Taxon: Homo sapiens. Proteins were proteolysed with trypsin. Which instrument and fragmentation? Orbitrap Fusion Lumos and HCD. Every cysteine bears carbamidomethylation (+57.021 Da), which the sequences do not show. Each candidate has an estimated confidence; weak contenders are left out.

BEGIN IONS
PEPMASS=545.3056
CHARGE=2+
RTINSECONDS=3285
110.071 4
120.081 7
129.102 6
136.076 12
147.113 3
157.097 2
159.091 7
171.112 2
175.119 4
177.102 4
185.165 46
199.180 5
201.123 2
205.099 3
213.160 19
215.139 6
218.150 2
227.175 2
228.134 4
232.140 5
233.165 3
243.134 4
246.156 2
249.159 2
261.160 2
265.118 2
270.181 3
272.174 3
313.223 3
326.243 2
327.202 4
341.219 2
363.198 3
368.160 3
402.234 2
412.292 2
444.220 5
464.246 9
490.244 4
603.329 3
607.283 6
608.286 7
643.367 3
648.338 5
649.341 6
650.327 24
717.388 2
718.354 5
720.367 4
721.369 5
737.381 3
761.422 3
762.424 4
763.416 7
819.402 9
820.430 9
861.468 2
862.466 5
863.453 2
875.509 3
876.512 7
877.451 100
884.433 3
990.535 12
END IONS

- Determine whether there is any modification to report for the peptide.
  No, nothing to report.

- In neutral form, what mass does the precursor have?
  Take the m/z, subtract 1.00728, multiply what remains by 2, and you get 1088.597 Da.

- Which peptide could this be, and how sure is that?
  1) VLGGLWTSTR 99%

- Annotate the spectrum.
  877.451: y8+ | 185.165: a2+ | 650.327: y5+ | 213.160: b2+ | 990.535: y9+ | 464.246: y4+ | 820.430: y7+ | 763.416: y6+ | 159.091: W immonium | 175.119: y1+ | 327.202: b4+ | 228.134: internal-LGG | 270.181: b3+ | 363.198: y3+ | 341.219: internal-LGGL | 171.112: internal-LG